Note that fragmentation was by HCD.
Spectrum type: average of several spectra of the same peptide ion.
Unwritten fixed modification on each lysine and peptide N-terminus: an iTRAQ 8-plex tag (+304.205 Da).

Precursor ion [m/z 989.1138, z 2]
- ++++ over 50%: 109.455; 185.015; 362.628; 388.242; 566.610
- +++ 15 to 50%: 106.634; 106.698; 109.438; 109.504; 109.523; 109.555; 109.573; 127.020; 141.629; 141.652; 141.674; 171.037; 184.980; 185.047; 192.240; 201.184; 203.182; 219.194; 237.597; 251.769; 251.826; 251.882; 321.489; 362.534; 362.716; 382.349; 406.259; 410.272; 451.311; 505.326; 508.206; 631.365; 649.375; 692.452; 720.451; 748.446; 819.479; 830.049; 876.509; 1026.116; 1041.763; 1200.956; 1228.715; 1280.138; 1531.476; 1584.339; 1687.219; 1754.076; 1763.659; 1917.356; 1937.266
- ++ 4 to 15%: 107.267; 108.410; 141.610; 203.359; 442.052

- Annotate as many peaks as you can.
  451.311: y1, 406.259: b1, 505.326: b2, 649.375: b4, 748.446: b5, 819.479: b6, 876.509: b7, 631.365: b4-H2O, 720.451: a5

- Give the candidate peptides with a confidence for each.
  TVSGVAGPLVILDK (prob. 0.99)

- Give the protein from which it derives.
  V-type proton ATPase subunit B3 (VHA-B3, Q8W4E2), residues 21 to 34; the same sequence is also encoded elsewhere (other genes: 1).